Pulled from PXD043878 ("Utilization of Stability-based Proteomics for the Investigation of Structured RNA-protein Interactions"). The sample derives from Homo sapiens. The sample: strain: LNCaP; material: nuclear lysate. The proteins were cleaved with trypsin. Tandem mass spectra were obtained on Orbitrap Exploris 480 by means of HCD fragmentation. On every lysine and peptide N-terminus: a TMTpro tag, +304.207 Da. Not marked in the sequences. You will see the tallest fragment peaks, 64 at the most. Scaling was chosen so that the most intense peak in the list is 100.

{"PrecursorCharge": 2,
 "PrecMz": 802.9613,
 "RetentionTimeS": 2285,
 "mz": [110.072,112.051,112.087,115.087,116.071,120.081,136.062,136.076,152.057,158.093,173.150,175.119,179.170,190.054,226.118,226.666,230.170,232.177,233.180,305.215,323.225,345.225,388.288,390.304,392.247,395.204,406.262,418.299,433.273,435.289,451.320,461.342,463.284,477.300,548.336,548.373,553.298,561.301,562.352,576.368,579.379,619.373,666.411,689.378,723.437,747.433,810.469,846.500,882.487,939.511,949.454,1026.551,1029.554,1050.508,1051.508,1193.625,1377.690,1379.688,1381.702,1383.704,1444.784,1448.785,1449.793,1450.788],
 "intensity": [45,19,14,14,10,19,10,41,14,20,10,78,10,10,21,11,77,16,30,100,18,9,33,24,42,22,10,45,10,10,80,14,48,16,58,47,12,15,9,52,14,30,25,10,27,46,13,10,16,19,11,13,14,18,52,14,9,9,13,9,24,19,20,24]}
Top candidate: SALFSESQK (very strong, 99%)
Chemical formula: C59[13C]14H119N13[15N]4O22
Calculated monoisotopic mass: 1603.9067 Da
Intensity explained: 34%
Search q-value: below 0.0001
Source protein: Chromosome alignment-maintaining phosphoprotein 1 (CHAMP1, Q96JM3)
Location: 566-574
Order not fixed by the main ion series: none
Annotated peaks:
305.22	cleaved tag
451.32	y1
576.37	b3
463.28	b2
548.37	a3
392.25	b1
723.44	b4
666.41	y3
120.08	immonium F
939.51	b6
882.49	y5
1029.55	y6
579.38	y2
810.47	b5
1026.55	b7
435.29	a2
562.35	y2-NH3